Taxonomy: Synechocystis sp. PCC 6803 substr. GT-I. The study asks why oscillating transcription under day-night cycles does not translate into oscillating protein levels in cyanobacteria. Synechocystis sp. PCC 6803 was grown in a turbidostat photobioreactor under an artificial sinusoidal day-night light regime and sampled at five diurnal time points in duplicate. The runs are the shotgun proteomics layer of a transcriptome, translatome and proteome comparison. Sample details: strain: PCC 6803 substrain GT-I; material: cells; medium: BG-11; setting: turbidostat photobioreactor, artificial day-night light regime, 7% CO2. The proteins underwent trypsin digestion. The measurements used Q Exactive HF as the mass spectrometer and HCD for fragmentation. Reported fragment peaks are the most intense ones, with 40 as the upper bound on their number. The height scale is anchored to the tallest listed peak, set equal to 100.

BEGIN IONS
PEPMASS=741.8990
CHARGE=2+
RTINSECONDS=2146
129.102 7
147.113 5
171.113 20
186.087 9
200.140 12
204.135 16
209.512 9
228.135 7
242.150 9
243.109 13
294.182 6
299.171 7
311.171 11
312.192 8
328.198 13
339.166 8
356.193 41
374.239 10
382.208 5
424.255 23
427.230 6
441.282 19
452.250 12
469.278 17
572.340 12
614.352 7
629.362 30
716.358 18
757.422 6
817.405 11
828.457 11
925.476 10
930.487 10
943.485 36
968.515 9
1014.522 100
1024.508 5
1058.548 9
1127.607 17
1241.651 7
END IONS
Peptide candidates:
* LGANIAS[+27.9949]AQGPTGLGK (good, 90%)
PTMs: formylation on S7 | Calculated monoisotopic mass: 1481.7838 Da | Cleavages seen: 12 of 15 | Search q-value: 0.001 | Source protein: Photosystem II CP43 reaction center protein (psbC, P09193) | Position in protein: 311-326 | Protein's organism: Synechocystis sp.
Peak assignments: 147.11 [y1], 204.14 [y2], 374.24 [y4], 572.34 [y6], 629.36 [y7], 757.42 [y8], 828.46 [y9], 943.49 [y10], 1014.52 [y11], 1127.61 [y12], 1241.65 [y13], 171.11 [b2], 242.15 [b3], 356.19 [b4], 469.28 [b5], 129.10 [y1-H2O], 925.48 [y10-H2O], 339.17 [b4-NH3], 452.25 [b5-NH3], 328.20 [a4], 441.28 [a5], 186.09 [internal AN], 200.14 [internal NI-CO], 228.14 [internal NI], 243.11 [internal GAN], 299.17 [internal ANI]